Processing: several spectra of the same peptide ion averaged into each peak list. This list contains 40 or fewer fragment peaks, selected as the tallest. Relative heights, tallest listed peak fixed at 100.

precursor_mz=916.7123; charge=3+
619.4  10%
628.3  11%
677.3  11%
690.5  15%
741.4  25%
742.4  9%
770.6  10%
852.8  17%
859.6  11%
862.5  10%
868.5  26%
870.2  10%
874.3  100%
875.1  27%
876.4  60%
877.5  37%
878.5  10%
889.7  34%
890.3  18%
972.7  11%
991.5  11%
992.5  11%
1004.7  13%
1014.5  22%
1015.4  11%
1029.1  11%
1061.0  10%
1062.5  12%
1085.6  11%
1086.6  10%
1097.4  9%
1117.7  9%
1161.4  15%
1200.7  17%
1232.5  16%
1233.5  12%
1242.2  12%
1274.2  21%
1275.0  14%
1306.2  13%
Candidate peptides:
  HM[+15.9949]DDIISGEFSSGM[+15.9949]M[+15.9949]ADWANDDKK [confident, 99%]
Calculated monoisotopic mass: 2747.1149 Da
Organism: Escherichia coli
Identified fragments: 619.4 -> y5, 628.3 -> b5, 690.5 -> y6, 741.4 -> b6, 742.4 -> b6 isotope, 770.6 -> b14 2+, 876.4 -> y7, 877.5 -> y7 isotope, 991.5 -> y8, 1004.7 -> y18 2+, 1014.5 -> b9, 1015.4 -> b9 isotope, 1061.0 -> y19 2+, 1062.5 -> y9, 1117.7 -> y20 2+, 1161.4 -> b10, 1232.5 -> y22 2+, 1306.2 -> y23 2+

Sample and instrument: Source species: Escherichia coli. Tandem mass spectra were obtained by CID. MS2 resolution: low (0.5 m/z tolerance).